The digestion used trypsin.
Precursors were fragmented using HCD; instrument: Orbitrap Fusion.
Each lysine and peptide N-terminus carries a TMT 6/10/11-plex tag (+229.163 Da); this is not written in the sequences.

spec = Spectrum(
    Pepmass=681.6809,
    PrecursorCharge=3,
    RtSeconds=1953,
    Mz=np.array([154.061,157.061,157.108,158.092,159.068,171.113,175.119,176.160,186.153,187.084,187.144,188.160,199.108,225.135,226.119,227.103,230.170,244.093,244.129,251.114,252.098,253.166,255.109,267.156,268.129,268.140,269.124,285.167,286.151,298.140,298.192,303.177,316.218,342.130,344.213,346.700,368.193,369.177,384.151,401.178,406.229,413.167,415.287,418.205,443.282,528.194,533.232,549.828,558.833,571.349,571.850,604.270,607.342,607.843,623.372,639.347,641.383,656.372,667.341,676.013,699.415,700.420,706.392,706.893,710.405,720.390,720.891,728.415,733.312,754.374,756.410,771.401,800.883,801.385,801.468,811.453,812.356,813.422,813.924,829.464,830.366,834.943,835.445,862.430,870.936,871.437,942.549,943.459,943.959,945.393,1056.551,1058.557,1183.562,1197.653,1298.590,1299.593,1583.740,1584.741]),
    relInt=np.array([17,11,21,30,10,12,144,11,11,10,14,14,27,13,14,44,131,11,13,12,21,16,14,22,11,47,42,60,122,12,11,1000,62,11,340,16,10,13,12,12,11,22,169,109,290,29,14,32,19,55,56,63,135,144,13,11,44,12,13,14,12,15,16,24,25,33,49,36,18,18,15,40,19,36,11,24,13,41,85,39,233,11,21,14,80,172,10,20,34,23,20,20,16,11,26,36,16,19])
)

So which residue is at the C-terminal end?
Arginine, R.

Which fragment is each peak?
157.108: y1-H2O+, 158.092: y1-NH3+, 171.113: int(PT-CO), 175.119: y1+, 199.108: int(PT), 227.103: int(PE), 230.170: whole tag, 244.093: int(DQ), 285.167: y2-H2O+, 286.151: y2-NH3+, 298.140: int(PEA), 303.177: y2+, 316.218: a1+, 342.130: int(DPE), 344.213: b1+, 401.178: y3-NH3+, 413.167: int(DPEA), 415.287: a2+, 418.205: y3+, 443.282: b2+, 528.194: int(PEADD), 533.232: y4+, 549.828: b8++, 604.270: y5+, 607.342: b9++, 607.843: b9++ isotope, 623.372: b4-H2O+, 641.383: b4+, 656.372: int(PTSTLR), 676.013: prec-NH3+++, 700.420: a5+, 710.405: b5-H2O+, 720.390: b11++, 720.891: b11++ isotope, 728.415: b5+, 733.312: y6+, 800.883: y14++, 801.385: y14++ isotope, 801.468: a6+, 811.453: b6-H2O+, 812.356: y7-H2O+, 813.422: b13++, 829.464: b6+, 830.366: y7+, 862.430: b14-NH3++, 870.936: b14++, 942.549: b7+, 945.393: y8+, 1298.590: y11-NH3+, 1299.593: y11-NH3+ isotope, 1583.740: y14-NH3+, 1584.741: y14-NH3+ isotope

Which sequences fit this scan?
NVPTSTLRDPEADDQR, very strong, 99%

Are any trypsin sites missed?
1, C-terminal to R8.